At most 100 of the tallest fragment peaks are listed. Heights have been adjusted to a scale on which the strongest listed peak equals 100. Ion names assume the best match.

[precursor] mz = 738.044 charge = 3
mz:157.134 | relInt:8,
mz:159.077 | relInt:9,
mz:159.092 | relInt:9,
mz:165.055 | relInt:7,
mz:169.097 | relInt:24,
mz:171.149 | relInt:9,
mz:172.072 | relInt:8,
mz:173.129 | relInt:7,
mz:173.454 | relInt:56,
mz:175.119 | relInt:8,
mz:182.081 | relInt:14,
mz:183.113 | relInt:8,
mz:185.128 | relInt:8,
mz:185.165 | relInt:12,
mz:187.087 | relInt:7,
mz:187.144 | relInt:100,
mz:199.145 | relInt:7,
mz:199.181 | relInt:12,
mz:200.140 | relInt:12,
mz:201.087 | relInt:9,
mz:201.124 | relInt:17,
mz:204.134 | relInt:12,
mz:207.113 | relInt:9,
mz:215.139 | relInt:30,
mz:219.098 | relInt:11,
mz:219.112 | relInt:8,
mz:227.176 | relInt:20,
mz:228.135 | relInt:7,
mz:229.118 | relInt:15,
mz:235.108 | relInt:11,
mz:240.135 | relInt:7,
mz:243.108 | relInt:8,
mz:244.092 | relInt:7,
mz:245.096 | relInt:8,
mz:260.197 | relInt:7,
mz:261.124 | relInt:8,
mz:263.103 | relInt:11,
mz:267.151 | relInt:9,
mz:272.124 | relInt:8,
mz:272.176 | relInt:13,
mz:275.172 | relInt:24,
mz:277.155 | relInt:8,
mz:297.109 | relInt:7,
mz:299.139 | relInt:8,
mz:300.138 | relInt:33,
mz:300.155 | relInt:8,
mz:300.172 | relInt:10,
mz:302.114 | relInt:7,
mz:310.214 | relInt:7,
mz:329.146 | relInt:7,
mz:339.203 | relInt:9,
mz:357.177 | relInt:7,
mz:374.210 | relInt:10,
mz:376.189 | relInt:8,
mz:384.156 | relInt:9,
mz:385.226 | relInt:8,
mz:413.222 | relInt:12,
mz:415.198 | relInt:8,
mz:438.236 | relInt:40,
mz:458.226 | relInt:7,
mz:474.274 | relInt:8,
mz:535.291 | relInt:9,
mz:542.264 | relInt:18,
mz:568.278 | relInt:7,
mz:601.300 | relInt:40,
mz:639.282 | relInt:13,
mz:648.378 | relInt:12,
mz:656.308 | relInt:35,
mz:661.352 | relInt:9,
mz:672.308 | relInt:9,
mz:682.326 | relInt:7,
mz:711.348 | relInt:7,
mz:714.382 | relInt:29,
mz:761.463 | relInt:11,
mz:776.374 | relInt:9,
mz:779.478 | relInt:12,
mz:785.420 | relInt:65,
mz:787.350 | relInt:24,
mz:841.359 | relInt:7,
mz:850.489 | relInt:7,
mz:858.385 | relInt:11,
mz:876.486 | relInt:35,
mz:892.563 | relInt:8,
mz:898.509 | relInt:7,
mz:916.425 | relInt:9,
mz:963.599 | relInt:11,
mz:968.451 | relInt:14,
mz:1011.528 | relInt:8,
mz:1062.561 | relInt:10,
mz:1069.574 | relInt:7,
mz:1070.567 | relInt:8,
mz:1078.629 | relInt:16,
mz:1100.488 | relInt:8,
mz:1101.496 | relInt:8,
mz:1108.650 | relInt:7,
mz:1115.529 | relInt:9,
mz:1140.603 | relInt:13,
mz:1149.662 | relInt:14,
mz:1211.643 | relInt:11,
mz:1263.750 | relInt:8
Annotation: y3 +GAK = 275.17; y4 +Y = 438.24; y5 +Y = 601.30; y6 +I = 714.38; y7 +A = 785.42; y8 +I = 898.51; y10 +GN = 1069.57; y10++ = 535.29; y11 +A = 1140.60; y12 +A = 1211.64; b2 +TI = 215.14; y2-H2O = 200.14; y2-NH3 = 201.12; a2 = 187.14; int AGN = 243.11; int PAM = 300.14; int IEN = 357.18; int YYG = 384.16; int IPAM = 413.22; int PAMIE = 542.26; int PAMIEN = 656.31
Proposed sequence: TIPAMIENMAAGNIAIYYGAK [99%]
Elemental formula: C99H158N24O29S2
Calculated monoisotopic mass: 2211.1068 Da
Cleavages seen: 10 of 20
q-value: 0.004
Source protein: 3-oxoacyl-[acyl-carrier-protein] synthase 2 (fabF, D5RC74)
Position in protein: 133-153

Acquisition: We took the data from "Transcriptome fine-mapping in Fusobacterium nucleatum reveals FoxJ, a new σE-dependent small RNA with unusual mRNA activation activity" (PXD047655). Organism of origin: Fusobacterium nucleatum subsp. nucleatum ATCC 23726. Experimental condition: strain: ATCC 23726; material: cells; genome: NZ_CP028109.1. Cleaved with trypsin. Instrument: Orbitrap Fusion (fragmentation by HCD).